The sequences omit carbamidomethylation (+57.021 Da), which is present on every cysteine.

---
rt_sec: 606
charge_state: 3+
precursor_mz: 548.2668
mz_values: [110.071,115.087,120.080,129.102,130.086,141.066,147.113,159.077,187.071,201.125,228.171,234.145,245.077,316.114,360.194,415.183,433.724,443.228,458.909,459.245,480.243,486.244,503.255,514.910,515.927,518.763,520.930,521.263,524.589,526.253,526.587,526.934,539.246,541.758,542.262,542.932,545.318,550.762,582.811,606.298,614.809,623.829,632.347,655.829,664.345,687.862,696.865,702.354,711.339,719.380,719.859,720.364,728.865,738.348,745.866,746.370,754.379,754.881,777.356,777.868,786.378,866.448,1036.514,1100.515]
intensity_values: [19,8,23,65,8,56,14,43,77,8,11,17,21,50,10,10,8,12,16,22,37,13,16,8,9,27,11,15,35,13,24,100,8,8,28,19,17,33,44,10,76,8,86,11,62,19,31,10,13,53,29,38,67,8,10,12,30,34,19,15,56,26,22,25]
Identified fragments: 120.080 immonium F; 129.102 y1-H2O; 130.086 y1-NH3; 147.113 y1; 159.077 a2; 187.071 b2; 228.171 int(VK); 245.077 int(DE); 316.114 b3; 360.194 y6++; 415.183 b4; 433.724 y7++; 443.228 y11+++; 486.244 y12+++; 518.763 y9-CH4SO++; 524.589 y13+++; 526.253 b5-NH3; 526.934 prec-CH4SO+++; 541.758 y9-H2O++; 542.262 prec-H2O+++; 545.318 y4; 550.762 y9++; 582.811 y10-CH4SO++; 606.298 y10-NH3++; 614.809 y10++; 632.347 y5; 655.829 y11-NH3++; 664.345 y11++; 696.865 y12-CH4SO++; 702.354 y6-NH3; 719.380 y6; 719.859 y12-H2O++; 720.364 y12-H2O++ 13C; 728.865 y12++; 754.379 y13-CH4SO++; 754.881 y13-CH4SO++ 13C; 777.868 y13-NH3++; 786.378 y13++; 866.448 y7; 1036.514 y9-CH4SO; 1100.515 y9
Best hit: ADEVKSM[Oxidation]FSSNRQK, 99%
Mods: oxidation on M7
Molecular formula: C67H111N21O25S
Calculated monoisotopic mass: 1641.7781 Da
Precursor error: +0.3 ppm
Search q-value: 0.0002
Protein match: Histone-lysine N-methyltransferase EZH2 (EZH2, Q15910)

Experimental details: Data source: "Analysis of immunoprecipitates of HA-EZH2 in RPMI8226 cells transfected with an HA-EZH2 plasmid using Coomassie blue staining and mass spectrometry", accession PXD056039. Derived from Homo sapiens. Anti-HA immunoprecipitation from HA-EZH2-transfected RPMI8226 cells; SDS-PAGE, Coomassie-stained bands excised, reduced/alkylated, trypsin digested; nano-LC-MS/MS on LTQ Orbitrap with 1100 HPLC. Recorded for this sample: strain: RPMI8226; material: myeloma cell line immunoprecipitate; genotype: transfected with HA-EZH2 plasmid; treatment: anti-HA immunoprecipitation (bait HA-EZH2); extract: anti-HA immunoprecipitate, SDS-PAGE gel band, trypsin digest. Peptides were produced with trypsin as the protease. Fragmentation: HCD; instrument: LTQ Orbitrap.